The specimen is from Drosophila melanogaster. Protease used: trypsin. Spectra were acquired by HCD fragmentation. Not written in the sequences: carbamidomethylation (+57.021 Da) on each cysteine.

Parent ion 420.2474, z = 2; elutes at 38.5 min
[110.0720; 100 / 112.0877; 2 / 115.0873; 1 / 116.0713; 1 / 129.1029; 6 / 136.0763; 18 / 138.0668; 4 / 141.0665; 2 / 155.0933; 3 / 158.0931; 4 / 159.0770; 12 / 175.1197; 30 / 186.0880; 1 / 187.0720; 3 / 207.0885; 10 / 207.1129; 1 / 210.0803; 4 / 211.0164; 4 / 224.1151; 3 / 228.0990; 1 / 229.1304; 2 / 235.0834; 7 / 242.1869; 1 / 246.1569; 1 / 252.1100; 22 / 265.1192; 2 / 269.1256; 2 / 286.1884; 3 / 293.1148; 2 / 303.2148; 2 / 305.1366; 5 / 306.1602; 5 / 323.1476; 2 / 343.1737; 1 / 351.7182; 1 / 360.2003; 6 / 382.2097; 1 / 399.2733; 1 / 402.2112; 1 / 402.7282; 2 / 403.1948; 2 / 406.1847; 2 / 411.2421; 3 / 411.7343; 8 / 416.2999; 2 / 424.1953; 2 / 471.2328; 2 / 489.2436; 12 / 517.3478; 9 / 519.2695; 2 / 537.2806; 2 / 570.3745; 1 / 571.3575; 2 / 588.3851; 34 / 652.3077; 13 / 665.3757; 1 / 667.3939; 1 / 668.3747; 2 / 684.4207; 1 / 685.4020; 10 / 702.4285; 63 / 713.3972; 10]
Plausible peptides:
1. HNATIKR [almost certain]
Modifications: none
Monoisotopic mass: 838.4773 Da
Precursor error: +3.5 ppm
Matched intensity: 70%
Bonds covered: 6 of 6
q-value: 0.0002
Source protein: Cyclope, isoform A (cype, Q9VMS1)
Protein positions: 18-24
Cleavage: one end was not made by the enzyme
Residues whose order the peaks leave open: none
Peak identities:
immonium H: 110.0720
y6: 702.4285
y5: 588.3851
y1: 175.1197
b2: 252.1100
y6-17: 685.4020
y4: 517.3478
precursor-17(2+): 411.7343
b2-17: 235.0834
b3-18: 305.1366
y1-17: 158.0931
a2: 224.1151
precursor-18(2+): 411.2421
y2-17: 286.1884
y3: 416.2999
y5-17: 571.3575
b3: 323.1476
y2: 303.2148
b5-18: 519.2695
b4: 424.1953
b4-18: 406.1847
immonium R-17: 112.0877
b5: 537.2806
y5-18: 570.3745
int NA: 186.0880
y6-18: 684.4207
b6: 665.3757
y6(2+): 351.7182
y3-17: 399.2733
int IK: 242.1869